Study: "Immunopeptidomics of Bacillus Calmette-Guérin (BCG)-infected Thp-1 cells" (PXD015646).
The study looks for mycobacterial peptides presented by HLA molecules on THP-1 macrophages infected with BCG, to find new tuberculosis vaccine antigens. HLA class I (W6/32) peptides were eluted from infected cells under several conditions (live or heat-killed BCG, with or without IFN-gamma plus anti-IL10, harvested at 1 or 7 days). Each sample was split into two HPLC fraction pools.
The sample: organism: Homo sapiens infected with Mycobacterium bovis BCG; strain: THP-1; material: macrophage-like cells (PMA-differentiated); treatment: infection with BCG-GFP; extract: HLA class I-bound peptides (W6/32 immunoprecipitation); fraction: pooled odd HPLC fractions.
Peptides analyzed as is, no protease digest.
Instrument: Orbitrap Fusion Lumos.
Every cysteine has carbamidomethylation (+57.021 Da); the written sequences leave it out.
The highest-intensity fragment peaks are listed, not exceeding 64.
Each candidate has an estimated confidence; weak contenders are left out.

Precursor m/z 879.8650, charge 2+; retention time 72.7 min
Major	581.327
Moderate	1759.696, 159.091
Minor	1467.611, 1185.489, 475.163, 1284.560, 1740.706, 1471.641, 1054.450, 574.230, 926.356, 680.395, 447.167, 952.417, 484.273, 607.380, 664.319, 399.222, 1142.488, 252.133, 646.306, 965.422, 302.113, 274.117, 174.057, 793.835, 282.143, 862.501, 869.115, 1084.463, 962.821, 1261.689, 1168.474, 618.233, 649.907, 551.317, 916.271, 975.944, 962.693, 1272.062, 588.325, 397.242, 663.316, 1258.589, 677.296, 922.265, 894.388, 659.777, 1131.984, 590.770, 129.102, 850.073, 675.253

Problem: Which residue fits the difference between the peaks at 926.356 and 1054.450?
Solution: It works out to 128.094, which fits lysine (K) (residue mass 128.095).

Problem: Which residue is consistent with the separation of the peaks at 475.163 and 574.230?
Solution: Difference 99.067, in line with valine (V) (residue mass 99.068).

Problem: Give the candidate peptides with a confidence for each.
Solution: [+42.0106]-MDWVMKHNGPNDASD
Probability correct: 99%

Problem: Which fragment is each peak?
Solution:
159.09,immonium W
1467.61,b12
1185.49,y11
475.16,b3
1284.56,y12
1054.45,y10
574.23,b4
926.36,y9
447.17,a3
952.42,b7-18
174.06,b1
1084.46,b8
618.23,y6
675.25,y7

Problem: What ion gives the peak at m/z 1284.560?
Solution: m/z 1284.560 represents y12, namely the last 12 residues (VMKHNGPNDASD), charge 1+.

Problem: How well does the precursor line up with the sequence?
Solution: Calculation gives m/z 879.8642, hence an error of +1.0 ppm.

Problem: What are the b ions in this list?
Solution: b1, b3, b4, b8 and b12.